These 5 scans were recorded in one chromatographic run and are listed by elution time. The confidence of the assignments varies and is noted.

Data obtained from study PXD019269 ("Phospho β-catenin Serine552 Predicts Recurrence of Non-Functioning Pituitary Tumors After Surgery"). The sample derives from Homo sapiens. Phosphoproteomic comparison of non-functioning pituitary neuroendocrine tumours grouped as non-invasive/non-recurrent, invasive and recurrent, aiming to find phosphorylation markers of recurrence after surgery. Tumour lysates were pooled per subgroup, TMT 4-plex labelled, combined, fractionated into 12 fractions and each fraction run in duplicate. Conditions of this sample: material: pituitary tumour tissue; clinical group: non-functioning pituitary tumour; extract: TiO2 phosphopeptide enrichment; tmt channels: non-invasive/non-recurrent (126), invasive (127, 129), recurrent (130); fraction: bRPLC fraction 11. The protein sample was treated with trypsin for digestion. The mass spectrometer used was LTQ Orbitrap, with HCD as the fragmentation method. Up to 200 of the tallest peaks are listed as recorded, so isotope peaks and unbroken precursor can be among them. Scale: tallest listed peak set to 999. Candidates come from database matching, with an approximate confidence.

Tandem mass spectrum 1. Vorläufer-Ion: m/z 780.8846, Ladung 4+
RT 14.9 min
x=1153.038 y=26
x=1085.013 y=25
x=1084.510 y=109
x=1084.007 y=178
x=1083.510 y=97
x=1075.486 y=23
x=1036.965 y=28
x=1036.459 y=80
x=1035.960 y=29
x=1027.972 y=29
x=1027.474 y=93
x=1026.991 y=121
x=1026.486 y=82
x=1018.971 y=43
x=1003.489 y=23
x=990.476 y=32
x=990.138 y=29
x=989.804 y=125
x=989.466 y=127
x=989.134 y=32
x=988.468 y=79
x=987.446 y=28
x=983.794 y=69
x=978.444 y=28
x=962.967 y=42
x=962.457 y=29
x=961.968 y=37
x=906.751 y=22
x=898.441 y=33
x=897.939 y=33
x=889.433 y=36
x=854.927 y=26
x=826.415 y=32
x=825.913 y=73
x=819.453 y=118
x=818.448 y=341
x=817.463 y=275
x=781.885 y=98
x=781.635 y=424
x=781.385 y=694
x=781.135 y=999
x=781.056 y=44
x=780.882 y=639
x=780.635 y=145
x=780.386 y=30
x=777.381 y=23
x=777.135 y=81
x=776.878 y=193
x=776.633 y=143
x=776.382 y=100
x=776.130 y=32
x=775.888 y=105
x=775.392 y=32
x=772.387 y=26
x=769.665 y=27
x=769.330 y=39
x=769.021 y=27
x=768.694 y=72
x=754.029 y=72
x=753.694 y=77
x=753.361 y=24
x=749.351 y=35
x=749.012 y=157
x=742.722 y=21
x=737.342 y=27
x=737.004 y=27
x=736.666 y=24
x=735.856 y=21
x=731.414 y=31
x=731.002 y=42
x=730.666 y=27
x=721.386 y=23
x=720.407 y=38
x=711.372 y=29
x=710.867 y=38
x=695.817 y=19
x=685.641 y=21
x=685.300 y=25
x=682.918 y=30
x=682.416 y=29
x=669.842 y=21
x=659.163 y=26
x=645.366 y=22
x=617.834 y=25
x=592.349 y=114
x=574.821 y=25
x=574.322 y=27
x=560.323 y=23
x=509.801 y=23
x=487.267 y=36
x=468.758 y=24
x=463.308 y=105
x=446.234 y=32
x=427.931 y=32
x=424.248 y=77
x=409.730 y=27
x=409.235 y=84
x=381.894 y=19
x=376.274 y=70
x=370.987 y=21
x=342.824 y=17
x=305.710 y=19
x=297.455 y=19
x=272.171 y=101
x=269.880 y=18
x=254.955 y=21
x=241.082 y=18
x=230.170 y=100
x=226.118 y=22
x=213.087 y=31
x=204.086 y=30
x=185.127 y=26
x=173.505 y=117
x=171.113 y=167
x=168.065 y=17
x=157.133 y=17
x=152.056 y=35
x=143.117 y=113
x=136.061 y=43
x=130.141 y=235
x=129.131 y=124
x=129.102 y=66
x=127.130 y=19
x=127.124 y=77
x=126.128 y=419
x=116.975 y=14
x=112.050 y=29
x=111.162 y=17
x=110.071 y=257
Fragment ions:
m/z 110.07: imm. H
m/z 126.13: tag reporter
m/z 127.12: tag reporter
m/z 127.13: tag reporter
m/z 129.13: tag reporter
m/z 130.14: tag reporter
m/z 230.17: cleaved tag
m/z 376.27: y1
m/z 409.24: y5^2+
m/z 463.31: y2
m/z 468.76: y6-18^2+
m/z 509.80: b5^2+
m/z 574.32: b6^2+
m/z 574.82: b6^2+ M+1
m/z 592.35: y3
m/z 617.83: b7^2+
m/z 710.87: b9^2+
m/z 711.37: b9^2+ M+1
m/z 720.41: y4
m/z 735.86: y11^2+
m/z 768.69: b17^3+
m/z 775.39: b10^2+
m/z 776.63: precursor-17^4+
m/z 776.88: precursor-17^4+ M+1
m/z 777.14: precursor-17^4+ M+2
m/z 777.38: precursor-17^4+ M+3
m/z 780.88: precursor^4+
m/z 781.14: precursor^4+ M+1
m/z 781.39: precursor^4+ M+2
m/z 781.64: precursor^4+ M+3
m/z 817.46: y5
m/z 825.91: b11^2+
m/z 826.42: b11^2+ M+1
m/z 889.43: b13-17^2+
m/z 897.94: b13^2+
m/z 898.44: b13^2+ M+1
m/z 961.97: b14^2+
m/z 978.44: y16-18^2+
m/z 987.45: y16^2+
m/z 1026.49: b15^2+
m/z 1026.99: b15^2+ M+1
m/z 1075.49: b16-17^2+
m/z 1084.01: b16^2+
m/z 1084.51: b16^2+ M+1
m/z 1085.01: b16^2+ M+2
Leading candidate: [TMT6plex]-EK[TMT6plex]SSQESGEETGSQEN[Deamidated]HPQESK[TMT6plex] 0.80 or [TMT6plex]-EK[TMT6plex]SSQESGEETGSQ[Deamidated]ENHPQESK[TMT6plex] 0.10
From protein: Secretogranin-1 (CHGB, P05060); Precursor neutral mass: 3119.509 Da

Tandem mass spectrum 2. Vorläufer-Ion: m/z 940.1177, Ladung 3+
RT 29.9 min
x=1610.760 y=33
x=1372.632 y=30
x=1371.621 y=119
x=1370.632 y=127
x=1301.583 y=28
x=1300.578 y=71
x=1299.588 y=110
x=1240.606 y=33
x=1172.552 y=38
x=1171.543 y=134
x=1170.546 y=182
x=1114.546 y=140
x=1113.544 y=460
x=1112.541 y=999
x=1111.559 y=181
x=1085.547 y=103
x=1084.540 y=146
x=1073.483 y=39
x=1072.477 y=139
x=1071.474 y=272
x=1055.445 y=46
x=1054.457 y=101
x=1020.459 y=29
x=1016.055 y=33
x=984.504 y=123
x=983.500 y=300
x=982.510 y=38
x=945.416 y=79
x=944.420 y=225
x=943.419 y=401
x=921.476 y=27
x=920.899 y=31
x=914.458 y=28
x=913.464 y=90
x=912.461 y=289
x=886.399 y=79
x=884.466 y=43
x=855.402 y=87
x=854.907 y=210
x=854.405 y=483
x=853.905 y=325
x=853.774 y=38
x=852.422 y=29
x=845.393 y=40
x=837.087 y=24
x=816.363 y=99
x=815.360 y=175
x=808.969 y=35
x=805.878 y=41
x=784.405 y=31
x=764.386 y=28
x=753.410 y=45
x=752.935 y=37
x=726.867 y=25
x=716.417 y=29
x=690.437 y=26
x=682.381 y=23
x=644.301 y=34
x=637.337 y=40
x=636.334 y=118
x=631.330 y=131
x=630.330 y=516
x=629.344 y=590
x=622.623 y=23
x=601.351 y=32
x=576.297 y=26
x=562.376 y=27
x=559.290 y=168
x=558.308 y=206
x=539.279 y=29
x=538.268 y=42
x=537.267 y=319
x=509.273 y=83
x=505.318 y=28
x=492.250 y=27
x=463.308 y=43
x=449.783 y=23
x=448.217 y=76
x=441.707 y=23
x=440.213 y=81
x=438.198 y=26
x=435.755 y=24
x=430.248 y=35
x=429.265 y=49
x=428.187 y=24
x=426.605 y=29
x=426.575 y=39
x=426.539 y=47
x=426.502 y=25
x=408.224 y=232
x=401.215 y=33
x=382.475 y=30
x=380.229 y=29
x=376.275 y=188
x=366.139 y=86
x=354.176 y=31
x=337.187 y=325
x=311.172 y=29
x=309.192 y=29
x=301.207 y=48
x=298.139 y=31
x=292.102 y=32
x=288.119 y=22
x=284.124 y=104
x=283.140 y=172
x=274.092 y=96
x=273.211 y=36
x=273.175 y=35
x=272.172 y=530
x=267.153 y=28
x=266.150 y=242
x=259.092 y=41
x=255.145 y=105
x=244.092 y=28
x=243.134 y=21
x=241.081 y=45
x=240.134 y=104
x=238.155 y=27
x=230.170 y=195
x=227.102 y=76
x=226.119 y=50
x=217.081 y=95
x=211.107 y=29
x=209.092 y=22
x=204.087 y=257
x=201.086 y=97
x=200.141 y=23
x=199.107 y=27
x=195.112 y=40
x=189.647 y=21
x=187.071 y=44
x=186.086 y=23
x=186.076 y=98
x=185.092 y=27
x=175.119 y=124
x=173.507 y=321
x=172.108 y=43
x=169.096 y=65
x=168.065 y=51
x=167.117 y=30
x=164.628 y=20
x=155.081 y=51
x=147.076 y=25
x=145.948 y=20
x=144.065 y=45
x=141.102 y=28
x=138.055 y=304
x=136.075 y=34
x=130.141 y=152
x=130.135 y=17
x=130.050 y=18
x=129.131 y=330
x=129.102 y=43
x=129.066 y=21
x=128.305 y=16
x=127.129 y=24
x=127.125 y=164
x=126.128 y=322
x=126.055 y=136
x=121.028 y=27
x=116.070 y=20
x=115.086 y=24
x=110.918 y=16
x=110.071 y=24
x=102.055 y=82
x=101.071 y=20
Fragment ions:
m/z 101.07: imm. Q
m/z 102.06: imm. E
m/z 126.13: tag reporter
m/z 127.13: tag reporter
m/z 127.13: tag reporter
m/z 129.07: int. GA
m/z 129.13: tag reporter
m/z 130.14: tag reporter
m/z 130.14: tag reporter
m/z 141.10: int. AP-28
m/z 155.08: int. PG
m/z 167.12: int. PP-28
m/z 169.10: int. AP
m/z 175.12: y1
m/z 186.09: int. GQ
m/z 195.11: int. PP
m/z 199.11: int. EP-28
m/z 201.09: int. EA
m/z 209.09: int. EP-18
m/z 226.12: int. APG
m/z 227.10: int. EP
m/z 230.17: cleaved tag
m/z 240.13: int. PAA
m/z 241.08: int. Q[Deamidated]E-18
m/z 244.09: int. NE
m/z 255.15: y2-17
m/z 259.09: int. Q[Deamidated]E
m/z 266.15: int. PPA
m/z 267.15: int. PPA M+1
m/z 272.17: y2
m/z 273.18: y2 M+1
m/z 273.21: a1
m/z 283.14: int. PGQ
m/z 298.14: int. EAP
m/z 301.21: b1
m/z 311.17: int. PAAA
m/z 337.19: int. PPAA
m/z 354.18: int. APGQ
m/z 401.22: y3
m/z 408.22: int. PPAAA
m/z 430.25: b2
m/z 440.21: int. PAAAE
m/z 537.27: int. PPAAAE
m/z 538.27: int. PPAAAE M+1
m/z 539.28: int. PAAAEV
m/z 559.29: b3
m/z 630.33: b4
m/z 631.33: b4 M+1
m/z 644.30: y5
m/z 784.41: b6
m/z 815.36: y7
m/z 816.36: y7 M+1
m/z 845.39: y17-17^2+
m/z 853.91: y17^2+
m/z 854.41: y17^2+ M+1
m/z 854.91: y17^2+ M+2
m/z 855.40: y17^2+ M+3
m/z 884.47: a7
m/z 886.40: y8
m/z 912.46: b7
m/z 913.46: b7 M+1
m/z 943.42: y9
m/z 944.42: y9 M+1
m/z 945.42: y9 M+2
m/z 983.50: b8
m/z 984.50: b8 M+1
m/z 1054.46: y10-17
m/z 1071.47: y10
m/z 1072.48: y10 M+1
m/z 1073.48: y10 M+2
m/z 1084.54: a9
m/z 1085.55: a9 M+1
m/z 1112.54: b9
m/z 1113.54: b9 M+1
m/z 1114.55: b9 M+2
m/z 1170.55: y11
m/z 1171.54: y11 M+1
m/z 1172.55: y11 M+2
m/z 1299.59: y12
m/z 1370.63: y13
Leading candidate: [TMT6plex]-AQ[Deamidated]EAPGQAEPPAAAEVQGAGNENEPR 0.60 or [TMT6plex]-AQEAPGQ[Deamidated]AEPPAAAEVQGAGNENEPR 0.25 or anything else 0.15
Precursor neutral mass: 2817.331 Da

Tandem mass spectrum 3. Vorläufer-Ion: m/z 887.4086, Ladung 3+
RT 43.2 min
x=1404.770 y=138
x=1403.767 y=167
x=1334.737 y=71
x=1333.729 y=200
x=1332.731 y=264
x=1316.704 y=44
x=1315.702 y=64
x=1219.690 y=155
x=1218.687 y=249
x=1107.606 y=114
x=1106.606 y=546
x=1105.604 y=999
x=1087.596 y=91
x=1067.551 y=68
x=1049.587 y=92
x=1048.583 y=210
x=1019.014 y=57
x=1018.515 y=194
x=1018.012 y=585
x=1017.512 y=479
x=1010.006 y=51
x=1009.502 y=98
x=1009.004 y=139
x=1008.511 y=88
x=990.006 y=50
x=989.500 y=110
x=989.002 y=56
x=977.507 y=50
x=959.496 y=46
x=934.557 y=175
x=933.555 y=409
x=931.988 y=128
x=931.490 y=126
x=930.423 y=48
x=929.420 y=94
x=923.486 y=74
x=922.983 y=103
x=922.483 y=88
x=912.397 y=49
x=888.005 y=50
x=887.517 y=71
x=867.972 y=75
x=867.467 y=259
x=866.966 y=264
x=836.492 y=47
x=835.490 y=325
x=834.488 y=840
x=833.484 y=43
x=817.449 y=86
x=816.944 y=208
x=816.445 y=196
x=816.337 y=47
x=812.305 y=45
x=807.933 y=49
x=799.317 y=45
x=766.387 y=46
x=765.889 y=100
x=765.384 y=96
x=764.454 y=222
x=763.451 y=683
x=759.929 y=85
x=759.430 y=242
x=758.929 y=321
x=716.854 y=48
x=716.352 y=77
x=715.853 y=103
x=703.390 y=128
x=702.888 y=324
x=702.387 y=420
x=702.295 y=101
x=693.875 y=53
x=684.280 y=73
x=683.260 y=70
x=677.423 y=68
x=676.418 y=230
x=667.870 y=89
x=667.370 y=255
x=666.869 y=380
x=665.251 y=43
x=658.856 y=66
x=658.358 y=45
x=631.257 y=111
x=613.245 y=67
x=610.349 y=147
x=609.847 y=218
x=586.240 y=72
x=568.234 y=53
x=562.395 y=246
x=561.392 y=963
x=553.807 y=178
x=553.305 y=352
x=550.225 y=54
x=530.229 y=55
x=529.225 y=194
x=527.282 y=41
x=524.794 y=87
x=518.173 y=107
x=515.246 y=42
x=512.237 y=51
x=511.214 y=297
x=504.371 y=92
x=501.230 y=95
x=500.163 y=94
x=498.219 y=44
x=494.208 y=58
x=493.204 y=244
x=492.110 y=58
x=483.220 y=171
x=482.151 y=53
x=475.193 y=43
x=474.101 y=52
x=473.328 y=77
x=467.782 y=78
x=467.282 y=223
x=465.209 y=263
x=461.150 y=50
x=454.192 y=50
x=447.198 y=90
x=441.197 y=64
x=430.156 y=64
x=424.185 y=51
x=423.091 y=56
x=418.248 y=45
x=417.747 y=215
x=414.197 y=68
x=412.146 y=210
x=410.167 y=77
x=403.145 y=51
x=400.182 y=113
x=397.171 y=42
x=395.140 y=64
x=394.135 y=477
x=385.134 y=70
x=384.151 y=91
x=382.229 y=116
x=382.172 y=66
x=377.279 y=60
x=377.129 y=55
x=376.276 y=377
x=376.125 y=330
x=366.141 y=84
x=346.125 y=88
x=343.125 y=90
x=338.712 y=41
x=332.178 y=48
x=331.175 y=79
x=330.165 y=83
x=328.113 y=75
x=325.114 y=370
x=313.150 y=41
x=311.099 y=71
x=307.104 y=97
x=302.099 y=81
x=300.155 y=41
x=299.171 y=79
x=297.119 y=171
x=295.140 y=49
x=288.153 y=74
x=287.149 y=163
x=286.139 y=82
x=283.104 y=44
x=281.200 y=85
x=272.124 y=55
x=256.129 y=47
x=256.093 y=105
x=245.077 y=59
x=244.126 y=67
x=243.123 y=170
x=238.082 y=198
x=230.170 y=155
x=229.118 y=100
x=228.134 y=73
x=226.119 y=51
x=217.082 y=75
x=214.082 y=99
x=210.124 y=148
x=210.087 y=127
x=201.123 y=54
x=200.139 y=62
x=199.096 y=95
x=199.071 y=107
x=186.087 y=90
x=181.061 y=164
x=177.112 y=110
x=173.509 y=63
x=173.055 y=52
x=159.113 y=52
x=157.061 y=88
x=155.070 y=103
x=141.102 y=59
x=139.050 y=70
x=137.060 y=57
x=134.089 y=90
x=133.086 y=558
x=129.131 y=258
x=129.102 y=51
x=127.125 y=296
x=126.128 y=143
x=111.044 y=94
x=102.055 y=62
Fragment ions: no ion series assigned
Leading candidate: none found
Precursor neutral mass: 2659.204 Da

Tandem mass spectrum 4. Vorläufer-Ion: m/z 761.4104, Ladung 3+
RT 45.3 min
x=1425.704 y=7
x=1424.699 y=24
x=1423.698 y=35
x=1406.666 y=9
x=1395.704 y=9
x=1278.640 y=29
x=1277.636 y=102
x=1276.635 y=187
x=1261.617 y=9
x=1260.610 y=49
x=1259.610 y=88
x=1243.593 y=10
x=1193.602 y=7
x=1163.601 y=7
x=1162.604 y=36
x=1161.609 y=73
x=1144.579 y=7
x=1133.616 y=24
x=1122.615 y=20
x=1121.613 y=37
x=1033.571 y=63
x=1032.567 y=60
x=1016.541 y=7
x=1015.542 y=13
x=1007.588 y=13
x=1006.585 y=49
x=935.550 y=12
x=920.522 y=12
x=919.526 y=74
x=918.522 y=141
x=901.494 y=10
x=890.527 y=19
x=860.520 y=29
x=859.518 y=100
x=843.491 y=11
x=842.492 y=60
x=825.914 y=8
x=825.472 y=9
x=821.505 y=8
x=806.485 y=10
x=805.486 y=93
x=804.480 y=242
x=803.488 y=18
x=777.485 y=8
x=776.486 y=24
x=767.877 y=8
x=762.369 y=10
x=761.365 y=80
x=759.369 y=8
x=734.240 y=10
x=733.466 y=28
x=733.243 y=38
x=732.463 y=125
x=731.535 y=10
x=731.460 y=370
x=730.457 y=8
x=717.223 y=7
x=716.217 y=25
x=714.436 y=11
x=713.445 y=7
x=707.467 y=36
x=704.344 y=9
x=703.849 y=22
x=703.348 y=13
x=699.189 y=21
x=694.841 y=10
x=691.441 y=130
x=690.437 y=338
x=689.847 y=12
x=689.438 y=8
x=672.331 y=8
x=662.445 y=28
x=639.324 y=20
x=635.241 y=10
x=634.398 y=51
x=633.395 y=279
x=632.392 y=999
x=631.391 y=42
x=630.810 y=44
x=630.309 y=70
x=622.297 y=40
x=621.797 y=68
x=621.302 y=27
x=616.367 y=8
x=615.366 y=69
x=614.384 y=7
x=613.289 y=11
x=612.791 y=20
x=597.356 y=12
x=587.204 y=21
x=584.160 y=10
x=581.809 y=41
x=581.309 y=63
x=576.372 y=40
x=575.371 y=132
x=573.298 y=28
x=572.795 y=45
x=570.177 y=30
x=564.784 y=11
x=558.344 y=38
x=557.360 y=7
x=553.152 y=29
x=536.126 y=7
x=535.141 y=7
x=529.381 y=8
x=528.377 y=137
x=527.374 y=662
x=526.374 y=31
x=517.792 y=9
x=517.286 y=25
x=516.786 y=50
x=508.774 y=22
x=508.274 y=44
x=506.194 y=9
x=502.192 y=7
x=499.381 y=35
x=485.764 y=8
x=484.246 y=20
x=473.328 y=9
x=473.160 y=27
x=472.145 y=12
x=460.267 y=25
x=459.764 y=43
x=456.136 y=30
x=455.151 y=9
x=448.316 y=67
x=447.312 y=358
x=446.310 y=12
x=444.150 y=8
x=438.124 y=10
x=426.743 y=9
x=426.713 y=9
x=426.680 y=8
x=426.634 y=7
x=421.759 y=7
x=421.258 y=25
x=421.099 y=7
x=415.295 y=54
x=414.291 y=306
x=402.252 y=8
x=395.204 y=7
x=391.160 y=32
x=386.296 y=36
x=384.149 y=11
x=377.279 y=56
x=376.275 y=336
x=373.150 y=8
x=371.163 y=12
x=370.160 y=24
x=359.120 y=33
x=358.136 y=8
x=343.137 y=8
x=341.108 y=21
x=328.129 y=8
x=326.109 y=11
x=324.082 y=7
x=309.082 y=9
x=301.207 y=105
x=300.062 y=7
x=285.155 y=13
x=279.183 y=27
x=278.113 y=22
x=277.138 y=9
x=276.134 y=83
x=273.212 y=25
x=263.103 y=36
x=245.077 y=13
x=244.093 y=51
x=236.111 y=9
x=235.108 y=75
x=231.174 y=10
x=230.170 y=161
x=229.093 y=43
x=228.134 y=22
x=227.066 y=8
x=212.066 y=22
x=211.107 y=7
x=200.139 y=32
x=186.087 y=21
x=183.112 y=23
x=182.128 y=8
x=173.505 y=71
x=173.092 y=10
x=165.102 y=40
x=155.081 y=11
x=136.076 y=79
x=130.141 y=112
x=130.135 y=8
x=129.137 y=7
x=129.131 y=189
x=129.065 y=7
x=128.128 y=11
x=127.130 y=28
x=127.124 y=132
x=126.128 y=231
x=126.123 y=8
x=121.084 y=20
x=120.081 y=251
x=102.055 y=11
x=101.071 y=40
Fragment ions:
m/z 101.07: imm. Q
m/z 102.06: imm. E
m/z 120.08: imm. F
m/z 121.08: imm. F M+1
m/z 126.12: tag reporter
m/z 126.13: tag reporter
m/z 127.12: tag reporter
m/z 127.13: tag reporter
m/z 128.13: tag reporter
m/z 129.13: tag reporter
m/z 129.14: tag reporter
m/z 130.14: tag reporter
m/z 130.14: tag reporter
m/z 136.08: imm. Y
m/z 186.09: int. GQ
m/z 200.14: int. QV-28
m/z 227.07: int. ED-18
m/z 228.13: int. QV
m/z 229.09: int. NN
m/z 230.17: cleaved tag
m/z 231.17: cleaved tag M+1
m/z 235.11: int. DF-28
m/z 236.11: int. DF-28 M+1
m/z 244.09: int. NE
m/z 245.08: int. ED
m/z 263.10: int. DF
m/z 273.21: a1
m/z 276.13: int. FQ
m/z 277.14: int. FQ M+1
m/z 278.11: int. YN
m/z 285.16: int. QVG
m/z 301.21: b1
m/z 341.11: int. NED-18
m/z 343.14: int. NNN
m/z 358.14: int. NNE
m/z 359.12: int. NED
m/z 376.28: y1
m/z 377.28: y1 M+1
m/z 386.30: a2
m/z 391.16: int. DFQ
m/z 414.29: b2
m/z 415.30: b2 M+1
m/z 447.31: y2
m/z 448.32: y2 M+1
m/z 473.16: int. NNED
m/z 499.38: a3
m/z 527.37: b3
m/z 528.38: b3 M+1
m/z 529.38: b3 M+2
m/z 557.36: y3-18
m/z 558.34: y3-17
m/z 575.37: y3
m/z 576.37: y3 M+1
m/z 614.38: y4-18
m/z 615.37: y4-17
m/z 616.37: y4-17 M+1
m/z 632.39: y4
m/z 633.40: y4 M+1
m/z 634.40: y4 M+2
m/z 662.45: a4
m/z 690.44: b4
m/z 691.44: b4 M+1
m/z 714.44: y5-17
m/z 731.46: y5
m/z 732.46: y5 M+1
m/z 733.47: y5 M+2
m/z 776.49: a5
m/z 777.49: a5 M+1
m/z 804.48: b5
m/z 805.49: b5 M+1
m/z 806.49: b5 M+2
m/z 842.49: y6-17
m/z 843.49: y6-17 M+1
m/z 859.52: y6
m/z 860.52: y6 M+1
m/z 890.53: a6
m/z 901.49: b6-17
m/z 918.52: b6
m/z 919.53: b6 M+1
m/z 920.52: b6 M+2
m/z 1006.59: y7
m/z 1007.59: y7 M+1
m/z 1015.54: b7-17
m/z 1016.54: b7-17 M+1
m/z 1032.57: b7
m/z 1033.57: b7 M+1
m/z 1121.61: y8
m/z 1122.62: y8 M+1
m/z 1133.62: a8
m/z 1144.58: b8-17
m/z 1161.61: b8
m/z 1162.60: b8 M+1
m/z 1163.60: b8 M+2
m/z 1259.61: b9-17
m/z 1260.61: b9-17 M+1
m/z 1261.62: b9-17 M+2
m/z 1276.64: b9
m/z 1277.64: b9 M+1
m/z 1278.64: b9 M+2
m/z 1395.70: a10
m/z 1406.67: b10-17
m/z 1423.70: b10
m/z 1424.70: b10 M+1
m/z 1425.70: b10 M+2
Leading candidate: [TMT6plex]-AIIYNNNEDFQVGQAK[TMT6plex] 0.99
Precursor error: -0.6 ppm; From protein: Transketolase (TKT, P29401); Precursor neutral mass: 2281.209 Da

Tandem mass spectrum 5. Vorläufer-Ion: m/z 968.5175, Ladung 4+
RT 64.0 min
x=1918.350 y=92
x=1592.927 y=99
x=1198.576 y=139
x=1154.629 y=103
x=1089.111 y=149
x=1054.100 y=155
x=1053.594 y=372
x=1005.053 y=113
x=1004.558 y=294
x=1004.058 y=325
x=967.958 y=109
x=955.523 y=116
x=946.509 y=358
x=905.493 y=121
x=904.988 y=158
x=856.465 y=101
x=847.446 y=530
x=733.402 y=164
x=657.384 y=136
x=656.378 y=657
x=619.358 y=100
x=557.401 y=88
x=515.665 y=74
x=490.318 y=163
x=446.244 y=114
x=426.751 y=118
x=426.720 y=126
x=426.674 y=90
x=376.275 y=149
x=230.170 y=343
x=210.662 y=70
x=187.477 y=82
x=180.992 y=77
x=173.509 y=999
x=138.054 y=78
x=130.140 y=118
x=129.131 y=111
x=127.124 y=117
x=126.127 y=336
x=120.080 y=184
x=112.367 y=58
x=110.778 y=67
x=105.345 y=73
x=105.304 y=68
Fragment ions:
m/z 120.08: imm. F
m/z 126.13: tag reporter
m/z 127.12: tag reporter
m/z 129.13: tag reporter
m/z 130.14: tag reporter
m/z 230.17: cleaved tag
m/z 376.28: y1
m/z 446.24: b2
m/z 490.32: y2
m/z 619.36: y3
m/z 656.38: b4
m/z 657.38: b4 M+1
m/z 733.40: y4
m/z 847.45: y5
m/z 904.99: b13^2+
m/z 905.49: b13^2+ M+1
m/z 946.51: y6
m/z 1004.06: b15^2+
m/z 1004.56: b15^2+ M+1
m/z 1005.05: b15^2+ M+2
m/z 1053.59: b16^2+
m/z 1054.10: b16^2+ M+1
m/z 1089.11: b17^2+
m/z 1198.58: b9
Leading candidate: [TMT6plex]-SEPIPESNDGPVK[TMT6plex]VVVAENFDEIVNNENK[TMT6plex] at M+1 0.90
From protein: Protein disulfide-isomerase A3 (PDIA3, P30101); Precursor neutral mass: 3870.041 Da (M+1 peak)